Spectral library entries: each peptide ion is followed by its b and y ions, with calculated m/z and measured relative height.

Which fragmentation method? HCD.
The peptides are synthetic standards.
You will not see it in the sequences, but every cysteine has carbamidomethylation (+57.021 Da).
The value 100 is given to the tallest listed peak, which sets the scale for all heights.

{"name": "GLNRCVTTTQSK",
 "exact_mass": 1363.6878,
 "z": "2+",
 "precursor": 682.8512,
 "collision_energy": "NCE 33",
 "mz_values": [147.113,171.113,234.145,285.156,362.203,401.205,441.257,463.251,564.299,597.798,601.287,665.346,700.356,801.404,902.451,924.445,1003.499,1131.557,1194.590,1218.590],
 "intensity_values": [39,6,100,6,20,13,15,27,14,7,8,50,37,29,30,6,48,68,6,25],
 "ion": ["y1","b2","y2","b3","y3","b7++","b4","y4","y5","y10++","b5","y6","b6","b7","b8","y8","b9","b10","y10","b11"]}

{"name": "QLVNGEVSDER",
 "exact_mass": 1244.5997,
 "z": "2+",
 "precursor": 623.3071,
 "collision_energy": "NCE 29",
 "mz_values": [175.119,242.150,304.162,341.218,419.188,506.221,559.278,605.289,734.332,791.353,905.396,1004.464,1071.495,1117.548],
 "intensity_values": [42,39,41,16,10,34,3,52,14,50,100,99,6,3],
 "ion": ["y1","b2","y2","b3","y3","y4","y10++","y5","y6","y7","y8","y9","b10","y10"]}

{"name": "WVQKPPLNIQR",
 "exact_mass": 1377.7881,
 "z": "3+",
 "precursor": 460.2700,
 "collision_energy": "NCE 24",
 "mz_values": [175.119,286.155,303.178,320.184,416.262,419.251,483.298,530.305,538.816,547.327,596.862,643.389,740.441,837.494,965.589],
 "intensity_values": [7,23,7,4,11,87,35,22,79,47,59,4,12,100,4],
 "ion": ["y1","b2","y2","b5++","y3","y7++","y8++","y4","b9++","y9++","y10++","y5","y6","y7","y8"]}

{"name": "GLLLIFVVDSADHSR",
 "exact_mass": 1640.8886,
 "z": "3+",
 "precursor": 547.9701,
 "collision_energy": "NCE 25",
 "mz_values": [171.113,262.151,284.197,336.657,394.170,397.281,399.210,443.704,493.239,510.365,514.237,566.773,585.274,623.315,672.306,679.857,736.399,787.333,886.401,985.470,1132.538],
 "intensity_values": [19,1,40,1,3,17,3,11,20,5,1,83,3,100,9,76,61,18,23,12,8],
 "ion": ["b2","y2","b3","y6++","y7++","b4","y3","y8++","y9++","b5","y4","y10++","y5","y11++","y6","y12++","y13++","y7","y8","y9","y10"]}

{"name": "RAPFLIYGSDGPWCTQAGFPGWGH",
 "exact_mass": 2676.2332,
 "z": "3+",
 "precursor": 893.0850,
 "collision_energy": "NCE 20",
 "mz_values": [156.077,213.098,228.146,399.178,456.199,459.763,472.267,478.722,529.246,553.252,585.351,589.304,609.261,637.830,698.435,700.320,730.870,750.828,757.342,779.338,810.885,828.379,861.498,908.878,918.520,925.438,956.437,960.957,989.467,1005.552,1046.952,1057.485,1063.002,1120.579,1140.039,1177.600,1217.516,1233.078,1403.595,1460.732,1620.763],
 "intensity_values": [4,15,6,4,6,3,4,3,4,100,11,3,6,2,33,13,15,12,44,8,10,39,16,6,4,16,11,27,11,3,2,18,25,11,3,14,10,2,2,9,3],
 "ion": ["y1","y2","b2","y3","y4","b8++","b4","y9++","y10++","y5","b5","b11++","y11++","b12++","b6","y6","b13++","y13++","y7","y14++","b14++","y8","b7","y17++","b8","b16++","y9","b17++","b18++","b9","y19++","y10","b19++","b10","b21++","b11","y11","b22++","y12","b13","b14"]}

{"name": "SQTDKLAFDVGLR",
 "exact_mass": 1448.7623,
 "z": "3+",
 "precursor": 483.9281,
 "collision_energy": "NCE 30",
 "mz_values": [175.119,216.098,222.650,288.203,317.146,345.224,353.698,432.173,444.293,509.806,559.320,567.319,617.843,673.352,706.388,744.389,777.425,890.509,1006.484,1018.604],
 "intensity_values": [28,70,5,6,6,91,6,4,97,27,92,14,51,46,84,24,100,56,14,6],
 "ion": ["y1","b2","y4++","y2","b3","y3","y6++","b4","y4","y9++","y5","y10++","y11++","b6","y6","b7","y7","y8","b9","y9"]}

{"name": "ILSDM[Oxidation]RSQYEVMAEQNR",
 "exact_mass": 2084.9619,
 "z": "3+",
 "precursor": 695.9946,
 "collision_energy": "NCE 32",
 "mz_values": [175.119,227.175,289.162,417.220,546.263,555.766,617.300,620.287,748.341,829.375,847.409,886.888,899.411,930.404,947.461,976.452,986.946,1139.515,1239.567],
 "intensity_values": [11,29,3,17,22,3,50,4,44,39,25,10,11,100,8,11,30,9,9],
 "ion": ["y1","b2","y2","y3","y4","b9++","y5","b10++","y6","y13++","y7","y14++","b15++","y15++","b8","y8","y16++","y9","b10"]}

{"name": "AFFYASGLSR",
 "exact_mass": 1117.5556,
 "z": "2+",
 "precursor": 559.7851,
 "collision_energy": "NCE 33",
 "mz_values": [175.119,219.113,262.151,366.181,375.235,377.198,432.257,450.732,519.289,529.245,590.326,753.389,900.457,1047.526],
 "intensity_values": [6,52,4,17,2,1,17,1,47,3,100,94,80,1],
 "ion": ["y1","b2","y2","b3","y3","y7++","y4","y8++","y5","b4","y6","y7","y8","y9"]}

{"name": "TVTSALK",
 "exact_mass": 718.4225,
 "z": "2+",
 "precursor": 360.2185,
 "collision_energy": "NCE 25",
 "mz_values": [147.113,201.123,260.160,260.197,302.171,309.695,331.234,418.266,519.314,573.324,618.382],
 "intensity_values": [5,20,1,6,1,1,4,6,100,1,7],
 "ion": ["y1","b2","y5++","y2","b3","y6++","y3","y4","y5","b6","y6"]}

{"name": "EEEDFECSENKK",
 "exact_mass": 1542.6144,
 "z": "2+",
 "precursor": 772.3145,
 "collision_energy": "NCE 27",
 "mz_values": [147.113,259.092,518.293,578.751,643.272,707.793,765.356,894.399,1041.467,1156.494],
 "intensity_values": [39,53,28,26,100,59,76,86,51,68],
 "ion": ["y1","b2","y4","y9++","y10++","y11++","y6","y7","y8","y9"]}

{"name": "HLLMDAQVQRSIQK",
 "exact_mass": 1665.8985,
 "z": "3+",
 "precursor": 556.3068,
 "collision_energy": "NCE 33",
 "mz_values": [147.113,248.141,251.150,275.171,305.655,316.198,341.173,364.234,380.227,388.255,405.202,429.761,454.737,475.287,493.791,495.275,529.309,586.823,596.816,610.302,631.389,640.332,652.343,681.339,696.874,708.885,759.447,760.904,765.427,809.397,858.516,908.466,986.574,1057.611,1172.638,1303.679],
 "intensity_values": [32,1,100,11,1,1,4,16,1,1,1,3,2,4,3,9,34,12,8,33,8,33,25,18,12,80,25,13,38,13,19,3,7,5,9,5],
 "ion": ["y1","b4++","b2","y2","b5++","y5++","b6++","b3","y6++","y3","b7++","y7++","b8++","y4","y8++","b4","y9++","y10++","b10++","b5","y5","b11++","y11++","b6","b12++","y12++","y6","b13++","y13++","b7","y7","b8","y8","y9","y10","y11"]}

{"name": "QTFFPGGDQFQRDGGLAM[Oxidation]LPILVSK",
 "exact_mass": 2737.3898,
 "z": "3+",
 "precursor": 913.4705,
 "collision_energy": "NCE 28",
 "mz_values": [147.113,230.114,234.145,333.213,377.182,385.263,446.297,524.250,656.434,743.427,769.518,807.456,880.990,916.554,945.019,987.591,1031.043,1059.554,1108.081,1214.718,1255.149],
 "intensity_values": [13,63,37,20,44,3,25,12,43,6,10,4,5,6,13,7,7,13,100,7,10],
 "ion": ["y1","b2","y2","y3","b3","y7++","y4","b4","y6","y14++","y7","y15++","y16++","y8","y17++","y9","y19++","y20++","y21++","y12","y23++"]}

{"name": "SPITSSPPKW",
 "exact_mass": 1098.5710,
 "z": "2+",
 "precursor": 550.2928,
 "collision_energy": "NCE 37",
 "mz_values": [185.092,205.097,298.176,333.192,399.224,430.245,458.250,486.256,506.777,527.298,573.288,614.330,670.341,701.362,767.393,802.409,915.493,1012.546],
 "intensity_values": [39,5,10,7,7,16,1,3,1,100,4,12,1,9,1,32,12,1],
 "ion": ["b2","y1","b3","y2","b4","y3","y8++","b5","y9++","y4","b6","y5","b7","y6","b8","y7","y8","y9"]}

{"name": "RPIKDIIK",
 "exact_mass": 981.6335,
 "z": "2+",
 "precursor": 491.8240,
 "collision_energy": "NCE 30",
 "mz_values": [147.113,260.197,362.229,367.245,373.281,413.773,418.771,488.308,495.340,610.367,723.451,826.540,836.535],
 "intensity_values": [100,30,34,8,23,5,8,4,12,85,61,10,80],
 "ion": ["y1","y2","b6++","b3","y3","y7++","b7++","y4","b4","b5","b6","y7","b7"]}